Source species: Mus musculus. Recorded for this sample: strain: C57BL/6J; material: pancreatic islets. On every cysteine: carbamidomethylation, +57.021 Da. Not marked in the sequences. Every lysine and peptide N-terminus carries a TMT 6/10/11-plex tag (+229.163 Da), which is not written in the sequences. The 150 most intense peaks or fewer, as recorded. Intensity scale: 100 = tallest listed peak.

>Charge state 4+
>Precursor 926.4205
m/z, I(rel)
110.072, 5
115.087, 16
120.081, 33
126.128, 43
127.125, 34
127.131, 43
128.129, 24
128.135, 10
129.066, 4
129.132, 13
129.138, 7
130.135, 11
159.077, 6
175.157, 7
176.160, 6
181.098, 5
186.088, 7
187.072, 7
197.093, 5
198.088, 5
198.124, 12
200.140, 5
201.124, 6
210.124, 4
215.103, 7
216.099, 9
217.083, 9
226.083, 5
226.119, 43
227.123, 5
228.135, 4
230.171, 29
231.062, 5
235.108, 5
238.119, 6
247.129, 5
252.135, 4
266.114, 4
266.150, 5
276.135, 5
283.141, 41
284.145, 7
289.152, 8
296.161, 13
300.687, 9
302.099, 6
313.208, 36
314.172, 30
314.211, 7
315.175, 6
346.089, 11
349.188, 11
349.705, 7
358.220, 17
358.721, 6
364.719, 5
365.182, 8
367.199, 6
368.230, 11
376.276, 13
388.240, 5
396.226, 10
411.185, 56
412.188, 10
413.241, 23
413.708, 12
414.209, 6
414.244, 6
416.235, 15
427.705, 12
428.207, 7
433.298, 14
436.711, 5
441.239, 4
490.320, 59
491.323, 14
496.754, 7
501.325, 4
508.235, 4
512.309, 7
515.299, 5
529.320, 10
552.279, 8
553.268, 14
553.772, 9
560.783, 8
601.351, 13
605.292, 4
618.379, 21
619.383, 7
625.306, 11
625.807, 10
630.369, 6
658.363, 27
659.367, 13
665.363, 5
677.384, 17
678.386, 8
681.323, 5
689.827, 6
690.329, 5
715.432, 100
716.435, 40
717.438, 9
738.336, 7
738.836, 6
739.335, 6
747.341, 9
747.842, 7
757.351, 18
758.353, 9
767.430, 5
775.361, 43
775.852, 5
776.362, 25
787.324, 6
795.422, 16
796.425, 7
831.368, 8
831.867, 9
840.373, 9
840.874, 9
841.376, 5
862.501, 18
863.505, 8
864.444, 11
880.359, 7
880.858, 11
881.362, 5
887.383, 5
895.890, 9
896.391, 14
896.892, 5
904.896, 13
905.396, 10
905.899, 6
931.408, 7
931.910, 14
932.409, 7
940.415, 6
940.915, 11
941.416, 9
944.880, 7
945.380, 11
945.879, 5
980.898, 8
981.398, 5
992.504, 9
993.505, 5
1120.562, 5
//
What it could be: {"GELEHS(ph)QQEEDGEEAMVGT(ph)PQGLFPQGGK": "secure"}
Bond coverage: 10 of 28; Protein: Chromogranin-A (Chga, P26339); Protein's organism: Mus musculus; Stretches of unproven order: G1-E2, S6-L23
Marked peaks:
376.28  y1+
433.30  y2+
490.32  y3+
618.38  y4+
715.43  y5+
358.22  y5++
862.50  y6+
416.24  b2+
529.32  b3+
658.36  b4+
795.42  b5+
601.35  y4-NH3+
349.71  y5-NH3++
864.44  b6-H3PO4+
992.50  b7-H3PO4+
496.75  b7-H3PO4++
1120.56  b8-H3PO4+
560.78  b8-H3PO4++
625.31  b9-H3PO4++
689.83  b10-H3PO4++
747.34  b11-H3PO4++
787.32  b11-H2O++
775.85  b12-H3PO4++
840.37  b13-H3PO4++
880.36  b13-H2O++
904.90  b14-H3PO4++
944.88  b14-H2O++
940.42  b15-H3PO4++
980.90  b15-NH3++
388.24  a2+
501.33  a3+
630.37  a4+
767.43  a5+
159.08  internal GE-CO
186.09  internal QG
187.07  internal GE
198.12  internal PQ-CO
226.12  internal PQ
283.14  internal PQG
302.10  internal EDG
396.23  internal PQGL
110.07  imm(H)
120.08  imm(F)
230.17  whole tag
126.13  reporter
127.13  reporter
127.13  reporter
128.13  reporter
128.14  reporter
129.13  reporter
129.14  reporter
130.14  reporter
227.12  internal PQ isotope
284.15  internal PQG isotope
358.72  y5++ isotope
491.32  y3+ isotope
619.38  y4+ isotope
625.81  b9-H3PO4++ isotope
659.37  b4+ isotope
690.33  b10-H3PO4++ isotope
716.44  y5+ isotope
717.44  y5+ 2nd isotope
747.84  b11-H3PO4++ isotope
796.43  b5+ isotope
840.87  b13-H3PO4++ isotope
841.38  b13-H3PO4++ 2nd isotope
863.51  y6+ isotope
880.86  b13-H2O++ isotope
881.36  b13-H2O++ 2nd isotope
905.40  b14-H3PO4++ isotope
905.90  b14-H3PO4++ 2nd isotope
940.92  b15-H3PO4++ isotope
941.42  b15-H3PO4++ 2nd isotope
945.38  b14-H2O++ isotope
945.88  b14-H2O++ 2nd isotope
981.40  b15-NH3++ isotope
993.51  b7-H3PO4+ isotope